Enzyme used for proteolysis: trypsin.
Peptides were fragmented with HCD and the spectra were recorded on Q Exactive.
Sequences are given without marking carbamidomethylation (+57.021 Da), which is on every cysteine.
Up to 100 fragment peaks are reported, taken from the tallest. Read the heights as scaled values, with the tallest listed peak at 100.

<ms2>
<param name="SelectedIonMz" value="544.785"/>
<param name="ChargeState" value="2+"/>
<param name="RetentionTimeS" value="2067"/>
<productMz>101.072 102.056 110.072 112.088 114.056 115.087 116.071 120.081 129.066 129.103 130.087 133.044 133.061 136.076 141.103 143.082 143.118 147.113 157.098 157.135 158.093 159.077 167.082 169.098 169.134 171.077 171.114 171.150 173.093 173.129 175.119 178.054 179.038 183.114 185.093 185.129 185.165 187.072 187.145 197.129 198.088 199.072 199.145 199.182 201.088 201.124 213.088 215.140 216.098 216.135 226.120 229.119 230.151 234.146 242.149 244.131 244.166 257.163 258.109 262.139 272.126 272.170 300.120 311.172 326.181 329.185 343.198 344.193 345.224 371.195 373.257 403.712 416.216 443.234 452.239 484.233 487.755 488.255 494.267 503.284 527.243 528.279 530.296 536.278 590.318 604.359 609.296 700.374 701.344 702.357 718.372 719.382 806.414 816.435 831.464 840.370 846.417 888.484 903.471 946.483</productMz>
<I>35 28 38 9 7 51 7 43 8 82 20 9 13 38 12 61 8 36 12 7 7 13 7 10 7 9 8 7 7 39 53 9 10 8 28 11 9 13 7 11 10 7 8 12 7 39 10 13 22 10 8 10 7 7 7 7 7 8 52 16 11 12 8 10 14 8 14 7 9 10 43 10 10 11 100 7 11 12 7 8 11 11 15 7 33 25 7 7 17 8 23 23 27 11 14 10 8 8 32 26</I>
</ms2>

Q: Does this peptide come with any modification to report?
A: No modification to report.

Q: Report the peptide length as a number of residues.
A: Number of residues: 10.

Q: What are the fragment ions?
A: 129.103: y1-H2O, 143.082: b2, 258.109: b3, 115.087: a2, 147.113: y1, 101.072: imm. Q, 590.318: y5, 946.483: y8, 718.372: y6, 130.087: y1-NH3, 701.344: y6-NH3, 262.139: y2, 343.198: a4, 831.464: y7, 371.195: b4, 311.172: internal LQS-H2O, 329.185: internal LQS, 503.284: y4, 244.131: y2-H2O, 536.278: prec-NH3²⁺, 700.374: y6-H2O

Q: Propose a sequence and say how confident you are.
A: AADLQSQLDK [high, 99%]

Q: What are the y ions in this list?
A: y1, y2, y4, y5, y6, y7 and y8.

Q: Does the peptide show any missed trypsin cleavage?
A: No site was missed.

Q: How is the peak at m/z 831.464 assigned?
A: That peak, m/z 831.464, is y7: the last 7 residues (LQSQLDK), charge 1+.

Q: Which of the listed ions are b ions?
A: b2, b3 and b4.